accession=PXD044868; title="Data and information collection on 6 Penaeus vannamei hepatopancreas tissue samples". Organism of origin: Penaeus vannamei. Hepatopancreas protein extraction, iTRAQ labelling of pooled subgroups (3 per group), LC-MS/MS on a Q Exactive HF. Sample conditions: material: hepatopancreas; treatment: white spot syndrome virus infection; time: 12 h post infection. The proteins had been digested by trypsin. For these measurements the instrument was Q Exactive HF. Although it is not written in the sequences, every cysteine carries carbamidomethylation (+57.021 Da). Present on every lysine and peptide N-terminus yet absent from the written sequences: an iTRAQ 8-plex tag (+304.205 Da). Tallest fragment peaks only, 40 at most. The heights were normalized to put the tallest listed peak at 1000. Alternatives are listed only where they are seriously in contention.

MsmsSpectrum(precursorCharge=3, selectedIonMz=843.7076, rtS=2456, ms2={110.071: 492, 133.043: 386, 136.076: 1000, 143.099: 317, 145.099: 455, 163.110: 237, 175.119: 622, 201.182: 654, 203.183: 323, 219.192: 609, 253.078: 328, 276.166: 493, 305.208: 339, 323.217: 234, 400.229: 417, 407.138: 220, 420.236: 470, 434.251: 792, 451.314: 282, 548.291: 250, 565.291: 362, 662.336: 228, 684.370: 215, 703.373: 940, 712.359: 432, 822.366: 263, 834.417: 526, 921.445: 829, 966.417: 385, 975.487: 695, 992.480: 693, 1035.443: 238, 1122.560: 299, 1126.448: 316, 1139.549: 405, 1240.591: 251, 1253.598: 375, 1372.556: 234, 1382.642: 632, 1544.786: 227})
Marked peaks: y1 +R = 175.119 | y2 +T = 276.166 | y6 = 703.373 | y7 +M = 834.417 | y8 +S = 921.445 | y9 +A = 992.480 | y10 +F = 1139.549 | y11 +T = 1240.591 | b1 +D = 420.236 | b2 +Q = 548.291 | b4 +GG = 662.336 | b5 +C = 822.366 | b7 +GS = 966.417 | b8 +C = 1126.448 | b10-18 = 1372.556 | imm C(cam) = 133.043 | imm Y = 136.076
Candidates, best first:
* DQGGCGSCYTFASMGQIETR (0.99)
Molecular formula: C96[13C]7H161N30[15N]O37S3; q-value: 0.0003; Protein match: Dipeptidyl peptidase 1 (C7M84_019188, A0A423SFG7); Residues: 240-259; Residues the ladder does not order: G6-S7, G15-E18
Probable second peptide in the scan: EMFPVYSEGPAR (2+), giving y4 = 400.229 | b2 = 565.291 | b3 = 712.359 | y9 = 975.487 | y10 = 1122.560 | y11 = 1253.598